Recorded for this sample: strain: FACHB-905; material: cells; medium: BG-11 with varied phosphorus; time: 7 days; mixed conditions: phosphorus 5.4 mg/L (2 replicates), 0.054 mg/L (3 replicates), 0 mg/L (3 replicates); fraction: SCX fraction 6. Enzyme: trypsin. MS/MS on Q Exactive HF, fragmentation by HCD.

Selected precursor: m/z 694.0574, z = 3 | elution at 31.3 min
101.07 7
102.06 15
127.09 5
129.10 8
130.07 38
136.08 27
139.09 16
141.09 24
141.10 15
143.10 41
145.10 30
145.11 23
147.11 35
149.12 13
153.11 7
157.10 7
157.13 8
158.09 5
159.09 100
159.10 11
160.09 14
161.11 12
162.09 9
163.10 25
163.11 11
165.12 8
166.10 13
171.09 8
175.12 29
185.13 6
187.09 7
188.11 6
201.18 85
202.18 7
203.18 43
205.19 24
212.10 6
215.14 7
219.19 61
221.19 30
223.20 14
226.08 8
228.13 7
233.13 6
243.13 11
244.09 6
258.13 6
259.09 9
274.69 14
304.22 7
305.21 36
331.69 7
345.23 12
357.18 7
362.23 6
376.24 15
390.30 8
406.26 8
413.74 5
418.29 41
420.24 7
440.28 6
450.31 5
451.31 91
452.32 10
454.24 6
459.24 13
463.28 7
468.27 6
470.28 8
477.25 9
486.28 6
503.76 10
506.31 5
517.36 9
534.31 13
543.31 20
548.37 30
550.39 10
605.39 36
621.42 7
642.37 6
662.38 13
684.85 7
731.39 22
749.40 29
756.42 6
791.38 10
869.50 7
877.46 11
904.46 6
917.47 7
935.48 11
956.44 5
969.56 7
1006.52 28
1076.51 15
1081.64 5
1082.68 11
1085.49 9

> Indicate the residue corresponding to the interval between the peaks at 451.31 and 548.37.
The observed gap, 97.06, agrees with the residue mass of proline (P), 97.05.

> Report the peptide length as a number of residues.
15 residues.

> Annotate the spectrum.
451.31 -> y1 +K[iTRAQ8plex]; 548.37 -> y2 +P; 274.69 -> y2++; 605.39 -> y3 +G; 406.26 -> b1 +[iTRAQ8plex]-T; 463.28 -> b2 +G; 534.31 -> b3 +A; 662.38 -> b5 +AG; 749.40 -> b6 +S; 935.48 -> b7 +W; 1006.52 -> b8 +A; 731.39 -> b6-H2O; 917.47 -> b7-H2O; 357.18 -> internal LEN; 102.06 -> Imm-E; 159.09 -> Imm-W; 305.21 -> intact tag

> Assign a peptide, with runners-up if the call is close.
[iTRAQ8plex]-TGAAGSWALENLGPK[iTRAQ8plex] [almost certain, 99%]

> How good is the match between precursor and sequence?
That is an error of -3.4 ppm, since the calculated m/z is 694.0597.

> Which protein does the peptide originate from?
3-hydroxyisobutyrate dehydrogenase (MAE_39960, B0JQU9), residues 211 to 225.

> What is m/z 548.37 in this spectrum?
At m/z 548.37 the ion is y2, which denotes the last 2 residues (PK), charge 1+.